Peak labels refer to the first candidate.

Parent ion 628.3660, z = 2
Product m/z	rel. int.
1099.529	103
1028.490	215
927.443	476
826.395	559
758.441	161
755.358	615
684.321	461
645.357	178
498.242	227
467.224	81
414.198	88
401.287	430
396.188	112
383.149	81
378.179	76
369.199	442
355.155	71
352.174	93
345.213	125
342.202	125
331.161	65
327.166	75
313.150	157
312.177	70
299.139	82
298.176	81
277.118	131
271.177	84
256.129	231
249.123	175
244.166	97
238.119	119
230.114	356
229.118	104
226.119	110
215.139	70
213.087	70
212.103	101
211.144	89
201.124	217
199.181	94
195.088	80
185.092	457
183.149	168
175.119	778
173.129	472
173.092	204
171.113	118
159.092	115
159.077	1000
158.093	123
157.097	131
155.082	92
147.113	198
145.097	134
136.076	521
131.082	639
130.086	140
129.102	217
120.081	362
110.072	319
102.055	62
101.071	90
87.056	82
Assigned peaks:
  147.113 y1 +K
  645.357 y6
  758.441 y7 +I
  201.124 b2 +TV
  129.102 y1-H2O
  130.086 y1-NH3
  173.129 a2
  101.071 Q immonium
  102.055 E immonium
Likeliest peptide: TVSPIIGQELAK - 0.70; alternatively TVSPLIGQELAK - 0.10
Mass alone cannot separate the I and L versions.
Observed mass: 1254.717 Da

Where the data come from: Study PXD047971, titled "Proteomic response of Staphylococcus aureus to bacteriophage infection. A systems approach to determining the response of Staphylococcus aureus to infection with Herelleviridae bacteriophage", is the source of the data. Sample organism: Staphylococcus aureus. The study asks how a phage-resistant clinical Staphylococcus aureus strain of sequence type 239 responds to infection with a Herelleviridae phage. Exponential cultures were either infected with phage vB_SauM-515A1 at MOI 10 or left uninfected for 30 min, in three biological replicates, and analysed by proteomics alongside transcriptomics. Sample details: strain: SA191REV (sequence type 239); material: cells; medium: LB. Enzyme used for proteolysis: trypsin. Spectra were acquired on Q Exactive HF.